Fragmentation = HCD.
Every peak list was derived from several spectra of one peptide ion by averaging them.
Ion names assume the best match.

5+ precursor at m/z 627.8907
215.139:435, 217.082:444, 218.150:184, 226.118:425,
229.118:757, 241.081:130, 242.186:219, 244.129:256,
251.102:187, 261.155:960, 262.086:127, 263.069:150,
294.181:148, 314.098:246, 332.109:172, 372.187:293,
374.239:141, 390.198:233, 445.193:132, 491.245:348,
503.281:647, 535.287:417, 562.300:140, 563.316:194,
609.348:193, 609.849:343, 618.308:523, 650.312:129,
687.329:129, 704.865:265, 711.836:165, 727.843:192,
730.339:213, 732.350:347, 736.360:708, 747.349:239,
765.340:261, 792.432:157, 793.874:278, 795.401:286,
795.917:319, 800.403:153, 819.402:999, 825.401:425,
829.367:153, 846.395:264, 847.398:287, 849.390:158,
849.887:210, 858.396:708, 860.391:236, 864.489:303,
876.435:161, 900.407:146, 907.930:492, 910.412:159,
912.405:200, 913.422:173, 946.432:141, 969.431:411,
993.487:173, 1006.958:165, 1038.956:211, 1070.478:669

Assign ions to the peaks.
261.155 -> y2 | 229.118 -> b2 | 736.360 -> y11++ | 858.396 -> y13++ | 503.281 -> y4 | 618.308 -> y5 | 907.930 -> y14++ | 217.082 -> int(SE) | 491.245 -> y11+++ | 793.874 -> y12++ | 244.129 -> y2-NH3 | 314.098 -> int(DSE-H2O) | 747.349 -> y6 | 242.186 -> int(LK) | 1038.956 -> y16++ | 849.887 -> y13-NH3++ | 727.843 -> y11-NH3++ | 332.109 -> int(DSE) | 1006.958 -> y16-CH4SO++ | 910.412 -> y7 | 849.390 -> y13-H2O++ | 263.069 -> int(DM(ox)) | 374.239 -> y3 | 562.300 -> int(YRNK) | 445.193 -> b4

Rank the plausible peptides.
LDSELKNMQDM(ox)VEDYRNKYEDEINK, 85%; alternatively LDSELKNM(ox)QDMVEDYRNKYEDEINK, 10%
These differ only in where the modification sits.

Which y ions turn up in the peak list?
y2, y3, y4, y5, y6, y7, y11, y12, y13, y14 and y16.